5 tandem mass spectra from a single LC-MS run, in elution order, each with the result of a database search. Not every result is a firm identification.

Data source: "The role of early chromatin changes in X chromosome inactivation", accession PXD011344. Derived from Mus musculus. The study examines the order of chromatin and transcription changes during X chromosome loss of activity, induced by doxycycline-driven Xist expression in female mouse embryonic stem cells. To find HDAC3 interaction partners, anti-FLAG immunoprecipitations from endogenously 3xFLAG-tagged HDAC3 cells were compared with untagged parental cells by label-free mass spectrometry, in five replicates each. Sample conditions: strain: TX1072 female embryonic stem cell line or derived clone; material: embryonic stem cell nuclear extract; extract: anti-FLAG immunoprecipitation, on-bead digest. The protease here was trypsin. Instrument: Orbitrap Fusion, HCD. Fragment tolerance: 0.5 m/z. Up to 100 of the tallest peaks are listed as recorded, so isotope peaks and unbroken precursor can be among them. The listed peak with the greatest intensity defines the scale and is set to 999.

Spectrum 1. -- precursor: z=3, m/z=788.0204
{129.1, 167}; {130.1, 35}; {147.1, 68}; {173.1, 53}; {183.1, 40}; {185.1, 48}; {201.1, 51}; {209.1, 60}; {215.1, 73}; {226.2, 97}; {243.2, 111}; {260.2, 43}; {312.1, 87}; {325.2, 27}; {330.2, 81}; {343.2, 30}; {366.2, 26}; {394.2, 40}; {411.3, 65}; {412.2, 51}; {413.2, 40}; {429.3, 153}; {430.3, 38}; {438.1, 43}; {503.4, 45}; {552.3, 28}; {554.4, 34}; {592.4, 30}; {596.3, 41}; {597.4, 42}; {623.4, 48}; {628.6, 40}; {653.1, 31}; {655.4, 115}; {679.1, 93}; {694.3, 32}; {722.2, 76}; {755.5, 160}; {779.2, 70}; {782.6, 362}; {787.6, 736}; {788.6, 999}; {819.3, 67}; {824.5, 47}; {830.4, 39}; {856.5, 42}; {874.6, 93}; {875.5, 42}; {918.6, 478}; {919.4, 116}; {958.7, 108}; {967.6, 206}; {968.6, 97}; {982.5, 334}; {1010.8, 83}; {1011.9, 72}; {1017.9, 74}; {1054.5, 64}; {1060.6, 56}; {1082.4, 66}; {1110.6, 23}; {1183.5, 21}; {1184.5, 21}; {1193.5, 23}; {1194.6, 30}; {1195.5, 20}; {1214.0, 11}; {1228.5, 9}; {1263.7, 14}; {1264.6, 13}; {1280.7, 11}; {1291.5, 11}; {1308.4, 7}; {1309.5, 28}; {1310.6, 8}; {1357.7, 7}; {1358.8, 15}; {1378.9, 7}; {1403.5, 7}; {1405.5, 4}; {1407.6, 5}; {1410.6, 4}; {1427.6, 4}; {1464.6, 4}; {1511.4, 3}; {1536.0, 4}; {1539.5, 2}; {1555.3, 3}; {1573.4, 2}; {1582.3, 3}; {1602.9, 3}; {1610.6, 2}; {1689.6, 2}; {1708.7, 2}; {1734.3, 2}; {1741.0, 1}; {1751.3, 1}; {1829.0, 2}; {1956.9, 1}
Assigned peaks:
y1+ +K: 147.1
y2+ +I: 260.2
y7+: 824.5
y9+ +DD: 1054.5
y10+ +E: 1183.5
y10++: 592.4
y17++: 967.6
y19++ +SV: 1060.6
b2+ +NK: 243.2
b3+ +S: 330.2
b4+ +V: 429.3
y1-H2O+: 129.1
y17-H2O++: 958.7
b2-NH3+: 226.2
b4-H2O+: 411.3
b12-NH3+: 1291.5
b3-H2O+ or y5++: 312.1
y17-H3PO4++ or y16++: 918.6
prec-H3PO4+++: 755.5
b4+ isotope: 430.3
Candidate: NKSVPTVDS(ph)GNEDDDSSFKIK
Estimated confidence: 80%
Other contenders: NKSVPT(ph)VDSGNEDDDSSFKIK (prob. 10%)
Too few site-determining ions to place the modification firmly.
From protein: Eukaryotic translation initiation factor 5B (Eif5b, Q05D44)

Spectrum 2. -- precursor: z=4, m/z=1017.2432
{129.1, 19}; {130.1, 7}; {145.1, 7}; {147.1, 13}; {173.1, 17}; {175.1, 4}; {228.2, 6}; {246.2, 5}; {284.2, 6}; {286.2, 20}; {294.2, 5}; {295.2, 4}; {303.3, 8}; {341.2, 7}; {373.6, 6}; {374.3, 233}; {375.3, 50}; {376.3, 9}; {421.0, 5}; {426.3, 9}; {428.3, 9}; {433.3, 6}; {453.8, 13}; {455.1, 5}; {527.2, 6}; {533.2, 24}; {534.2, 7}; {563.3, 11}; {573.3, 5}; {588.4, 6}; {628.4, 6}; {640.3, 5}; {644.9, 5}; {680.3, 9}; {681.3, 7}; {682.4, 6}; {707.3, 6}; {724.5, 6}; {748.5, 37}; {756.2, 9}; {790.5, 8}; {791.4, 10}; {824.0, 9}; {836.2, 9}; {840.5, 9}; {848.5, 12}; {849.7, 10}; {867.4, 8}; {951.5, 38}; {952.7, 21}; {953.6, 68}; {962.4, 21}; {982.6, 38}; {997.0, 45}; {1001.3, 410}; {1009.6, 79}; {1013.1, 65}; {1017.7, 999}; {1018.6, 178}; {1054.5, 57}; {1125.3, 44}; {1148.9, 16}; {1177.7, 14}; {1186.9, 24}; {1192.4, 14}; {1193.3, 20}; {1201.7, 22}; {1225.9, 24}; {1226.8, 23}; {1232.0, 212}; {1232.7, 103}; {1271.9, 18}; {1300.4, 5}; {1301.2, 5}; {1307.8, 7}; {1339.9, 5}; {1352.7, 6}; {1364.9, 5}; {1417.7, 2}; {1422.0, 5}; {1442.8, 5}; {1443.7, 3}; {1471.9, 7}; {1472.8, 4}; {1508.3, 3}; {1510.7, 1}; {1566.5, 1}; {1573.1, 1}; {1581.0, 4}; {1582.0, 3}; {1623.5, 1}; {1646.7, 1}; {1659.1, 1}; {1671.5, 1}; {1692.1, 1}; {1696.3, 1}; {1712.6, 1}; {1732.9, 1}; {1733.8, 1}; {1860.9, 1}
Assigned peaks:
y1+ +K: 147.1
y4+ +AGV: 374.3
y9++: 453.8
b2+ +TA: 173.1
b15++: 824.0
b27+++: 962.4
b29+++ +EF: 1054.5
b33+++: 1186.9
b34+++ +C(diox): 1232.0
y1-H2O+: 129.1
y23-H2O++: 1201.7
prec-H2O++++: 1013.1
y4+ isotope: 375.3
Candidate: TALFENDKNAAIENDSVKPTRPSSNAIEFPDANC(diox)AGVK
Estimated confidence: 35%
Other contenders: other (prob. 65%)

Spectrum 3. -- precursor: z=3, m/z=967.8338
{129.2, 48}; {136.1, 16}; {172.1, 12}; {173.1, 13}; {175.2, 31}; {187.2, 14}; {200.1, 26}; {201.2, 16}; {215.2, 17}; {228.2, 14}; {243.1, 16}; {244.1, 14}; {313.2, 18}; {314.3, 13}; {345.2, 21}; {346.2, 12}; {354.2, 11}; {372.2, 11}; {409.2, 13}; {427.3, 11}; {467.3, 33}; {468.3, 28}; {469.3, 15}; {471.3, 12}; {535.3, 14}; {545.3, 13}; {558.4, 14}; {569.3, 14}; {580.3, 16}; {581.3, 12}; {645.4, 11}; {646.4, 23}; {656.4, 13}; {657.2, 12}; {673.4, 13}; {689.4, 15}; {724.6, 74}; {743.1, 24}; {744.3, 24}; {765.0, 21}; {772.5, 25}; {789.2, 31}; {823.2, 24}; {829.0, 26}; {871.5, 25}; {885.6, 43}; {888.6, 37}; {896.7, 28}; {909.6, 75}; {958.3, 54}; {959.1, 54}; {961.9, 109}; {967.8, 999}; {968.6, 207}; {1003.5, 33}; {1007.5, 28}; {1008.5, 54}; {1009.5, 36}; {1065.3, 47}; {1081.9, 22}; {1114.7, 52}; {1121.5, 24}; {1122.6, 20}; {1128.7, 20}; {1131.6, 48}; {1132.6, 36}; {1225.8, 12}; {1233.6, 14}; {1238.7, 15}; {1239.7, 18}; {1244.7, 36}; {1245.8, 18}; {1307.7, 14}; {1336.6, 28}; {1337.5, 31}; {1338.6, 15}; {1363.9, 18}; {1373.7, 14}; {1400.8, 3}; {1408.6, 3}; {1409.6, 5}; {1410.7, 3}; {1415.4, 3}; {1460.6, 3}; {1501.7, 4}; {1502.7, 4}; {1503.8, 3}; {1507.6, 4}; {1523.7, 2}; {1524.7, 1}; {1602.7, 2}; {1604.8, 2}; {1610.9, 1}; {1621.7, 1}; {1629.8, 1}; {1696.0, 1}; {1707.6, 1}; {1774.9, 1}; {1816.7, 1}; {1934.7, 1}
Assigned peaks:
y1+ +R: 175.2
y4+ +QIE: 545.3
y5+ +T: 646.4
y7+ +LE: 888.6
y8+ +D: 1003.5
y9+ +Q: 1131.6
y10+ +I: 1244.7
y12+ +EQ: 1501.7
y13+ +K: 1629.8
y16++ +EEQ: 1008.5
y17++ +I: 1065.3
y18++ +V: 1114.7
b2+ +LT: 215.2
b6+: 673.4
b7+ +V: 772.5
b12+++: 467.3
b13++ +E: 765.0
b17++: 1007.5
b23++: 1363.9
b23+++: 909.6
b6-NH3+: 656.4
b21-H2O++: 1233.6
a2+: 187.2
a6+: 645.4
prec-H2O+++: 961.9
y9+ isotope: 1132.6
y10+ isotope: 1245.8
Candidate: LTTDNKVIEEQKEQIQDLETQIER at M+1
Estimated confidence: 98%
From protein: A-kinase anchor protein 9 (Akap9, Q70FJ1)
Residues whose order the peaks leave open: L1-T2, T3-K6, E9-Q11, L18-E19, Q21-E23

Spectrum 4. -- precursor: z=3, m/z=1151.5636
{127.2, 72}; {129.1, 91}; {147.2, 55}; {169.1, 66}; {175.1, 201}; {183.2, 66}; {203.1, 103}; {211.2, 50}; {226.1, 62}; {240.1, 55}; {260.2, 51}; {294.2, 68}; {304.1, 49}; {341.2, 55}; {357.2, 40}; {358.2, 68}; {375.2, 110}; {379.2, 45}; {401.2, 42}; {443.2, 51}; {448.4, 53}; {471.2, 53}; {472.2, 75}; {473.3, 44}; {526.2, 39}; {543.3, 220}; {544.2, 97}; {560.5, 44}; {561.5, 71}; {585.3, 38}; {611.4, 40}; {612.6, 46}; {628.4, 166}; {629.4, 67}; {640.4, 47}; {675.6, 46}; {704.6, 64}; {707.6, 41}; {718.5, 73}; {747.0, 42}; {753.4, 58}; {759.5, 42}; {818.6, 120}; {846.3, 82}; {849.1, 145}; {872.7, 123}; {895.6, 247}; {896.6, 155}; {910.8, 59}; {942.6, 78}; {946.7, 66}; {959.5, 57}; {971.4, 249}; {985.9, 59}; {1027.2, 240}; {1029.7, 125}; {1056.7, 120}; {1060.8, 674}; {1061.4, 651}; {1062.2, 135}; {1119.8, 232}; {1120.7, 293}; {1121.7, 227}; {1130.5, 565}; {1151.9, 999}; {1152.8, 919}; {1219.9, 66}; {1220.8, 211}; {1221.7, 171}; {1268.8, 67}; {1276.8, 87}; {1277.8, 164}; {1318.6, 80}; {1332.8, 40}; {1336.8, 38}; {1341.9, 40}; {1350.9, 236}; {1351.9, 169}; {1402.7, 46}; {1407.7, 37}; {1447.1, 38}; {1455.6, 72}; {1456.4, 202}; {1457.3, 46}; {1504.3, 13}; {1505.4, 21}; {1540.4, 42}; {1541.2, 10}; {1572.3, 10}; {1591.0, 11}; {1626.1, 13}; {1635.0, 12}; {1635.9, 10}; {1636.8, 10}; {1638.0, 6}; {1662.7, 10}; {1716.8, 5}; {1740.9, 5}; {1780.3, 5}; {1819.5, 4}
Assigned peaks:
y1+ +R: 175.1
y5+: 628.4
y8+ +PGL: 895.6
y8++: 448.4
y10+ +PQ(deam): 1121.7
y10++: 561.5
y14++: 704.6
y16++ +PM: 818.6
y23++: 1119.8
y23+++: 747.0
y25++ +SD: 1220.8
y29++: 1455.6
y31+++ +PA: 1027.2
b2+ +AM: 203.1
b3+ +G: 260.2
b4+ +D: 375.2
b5+ +P: 472.2
b6+ +A: 543.3
b8+ +PI: 753.4
b24++: 1130.5
y5-NH3+: 611.4
y13-H2O+: 1332.8
y27-H2O++: 1341.9
b4-H2O+: 357.2
b4-NH3+: 358.2
b6-NH3+: 526.2
b18-H2O++: 849.1
y27++ or y13+: 1350.9
b6+ isotope: 544.2
y5+ isotope: 629.4
y8+ isotope: 896.6
Candidate: AMGDPAPIFLSDGTAAAQCPMGASAPQ(deam)PGLPEKVR
Estimated confidence: 80%
Other contenders: other (prob. 20%)

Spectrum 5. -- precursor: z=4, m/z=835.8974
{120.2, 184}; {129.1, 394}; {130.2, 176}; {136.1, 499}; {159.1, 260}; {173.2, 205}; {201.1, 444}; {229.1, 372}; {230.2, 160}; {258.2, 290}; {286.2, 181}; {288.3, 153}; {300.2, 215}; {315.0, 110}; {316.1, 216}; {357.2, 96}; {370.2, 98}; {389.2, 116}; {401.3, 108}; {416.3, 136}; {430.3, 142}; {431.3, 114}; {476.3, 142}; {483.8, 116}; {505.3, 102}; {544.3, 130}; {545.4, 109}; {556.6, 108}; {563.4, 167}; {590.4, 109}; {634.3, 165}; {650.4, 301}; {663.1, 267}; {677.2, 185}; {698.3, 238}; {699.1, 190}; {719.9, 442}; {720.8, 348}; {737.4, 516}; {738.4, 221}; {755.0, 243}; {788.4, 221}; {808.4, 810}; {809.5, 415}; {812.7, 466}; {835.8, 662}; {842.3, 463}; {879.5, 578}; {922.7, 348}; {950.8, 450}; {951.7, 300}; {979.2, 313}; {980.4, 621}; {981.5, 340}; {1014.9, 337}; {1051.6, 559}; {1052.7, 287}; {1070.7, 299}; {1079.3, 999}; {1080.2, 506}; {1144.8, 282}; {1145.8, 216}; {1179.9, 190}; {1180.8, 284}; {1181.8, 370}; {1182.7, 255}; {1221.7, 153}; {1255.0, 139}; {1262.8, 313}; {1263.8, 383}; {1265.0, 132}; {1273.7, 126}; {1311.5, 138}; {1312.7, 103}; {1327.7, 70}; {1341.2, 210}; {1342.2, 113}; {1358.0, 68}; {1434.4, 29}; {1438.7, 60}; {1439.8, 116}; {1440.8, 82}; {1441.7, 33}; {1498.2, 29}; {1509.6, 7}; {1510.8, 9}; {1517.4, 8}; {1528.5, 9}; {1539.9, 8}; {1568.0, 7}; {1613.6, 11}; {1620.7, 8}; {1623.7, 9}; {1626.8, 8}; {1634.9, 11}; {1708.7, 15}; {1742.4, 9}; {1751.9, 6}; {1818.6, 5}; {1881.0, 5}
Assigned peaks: none made
Candidate: none found